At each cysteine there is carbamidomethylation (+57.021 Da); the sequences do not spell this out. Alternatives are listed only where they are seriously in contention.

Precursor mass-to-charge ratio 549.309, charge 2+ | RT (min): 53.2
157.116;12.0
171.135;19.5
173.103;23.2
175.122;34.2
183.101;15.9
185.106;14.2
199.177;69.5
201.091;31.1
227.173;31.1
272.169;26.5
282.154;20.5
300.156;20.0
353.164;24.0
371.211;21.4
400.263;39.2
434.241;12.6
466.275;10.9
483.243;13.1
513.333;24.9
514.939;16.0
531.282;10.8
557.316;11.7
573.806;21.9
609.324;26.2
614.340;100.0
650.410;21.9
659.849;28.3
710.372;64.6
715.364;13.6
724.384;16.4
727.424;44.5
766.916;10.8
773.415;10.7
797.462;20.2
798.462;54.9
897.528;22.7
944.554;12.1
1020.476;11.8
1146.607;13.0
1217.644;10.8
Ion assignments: 175.122 [y1+], 201.091 [b2+], 272.169 [y2+], 300.156 [b3+], 466.275 [b5-H2O+], 557.316 [y4+], 614.340 [y5+], 727.424 [y6+], 798.462 [y7+], 897.528 [y8+]
Candidates, best first:
  EAVALGWVPR (firm)
Formula: C51H80N14O13
Theoretical neutral mass: 1096.6029 Da
Intensity explained: 35%
Bonds covered: 7 of 9
Measured neutral mass: 1096.603 Da
Residues whose order the peaks leave open: E1-A2, W7-V8

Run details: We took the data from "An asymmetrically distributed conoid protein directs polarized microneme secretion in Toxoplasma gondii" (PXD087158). Source organism: Toxoplasma gondii ME49. Recorded for this sample: extract: streptavidin enrichment of biotinylated proteins, in-gel tryptic digest. Proteins were cut into peptides with trypsin.